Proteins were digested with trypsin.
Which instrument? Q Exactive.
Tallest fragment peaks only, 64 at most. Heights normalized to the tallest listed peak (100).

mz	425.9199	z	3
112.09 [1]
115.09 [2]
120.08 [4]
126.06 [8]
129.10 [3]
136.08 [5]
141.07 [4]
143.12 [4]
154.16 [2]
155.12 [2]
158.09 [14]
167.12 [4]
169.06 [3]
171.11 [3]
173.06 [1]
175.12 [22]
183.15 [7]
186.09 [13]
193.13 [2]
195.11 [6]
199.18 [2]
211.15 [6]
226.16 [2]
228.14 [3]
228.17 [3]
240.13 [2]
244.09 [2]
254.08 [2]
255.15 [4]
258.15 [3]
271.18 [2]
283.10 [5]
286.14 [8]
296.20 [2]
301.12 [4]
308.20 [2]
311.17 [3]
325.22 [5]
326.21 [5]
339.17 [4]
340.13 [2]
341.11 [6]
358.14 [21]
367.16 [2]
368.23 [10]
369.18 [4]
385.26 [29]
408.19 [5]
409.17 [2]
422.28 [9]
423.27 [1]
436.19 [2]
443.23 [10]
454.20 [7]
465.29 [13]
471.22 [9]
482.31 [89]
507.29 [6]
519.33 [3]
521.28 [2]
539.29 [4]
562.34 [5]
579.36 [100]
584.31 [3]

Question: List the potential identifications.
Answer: NADGILIPPPLR (firm)

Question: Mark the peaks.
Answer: 579.36 (y5); 482.31 (y4); 385.26 (y3); 175.12 (y1); 358.14 (b4); 158.09 (a2); 186.09 (b2); 465.29 (y4-NH3); 443.23 (a5); 368.23 (y3-NH3); 471.22 (b5); 286.14 (int. DGI); 454.20 (b5-NH3); 183.15 (int. IP-CO); 341.11 (b4-NH3); 195.11 (int. PP); 211.15 (int. IP); 562.34 (y5-NH3); 283.10 (b3-H2O); 167.12 (int. PP-CO); 143.12 (int. GI-CO); 301.12 (b3); 169.06 (b2-NH3); 584.31 (b6); 171.11 (int. GI); 308.20 (int. IPP); 244.09 (int. ADG); 271.18 (y2-NH3); 340.13 (b4-H2O); 193.13 (y3++); 112.09 (immonium R-NH3); 173.06 (int. DG)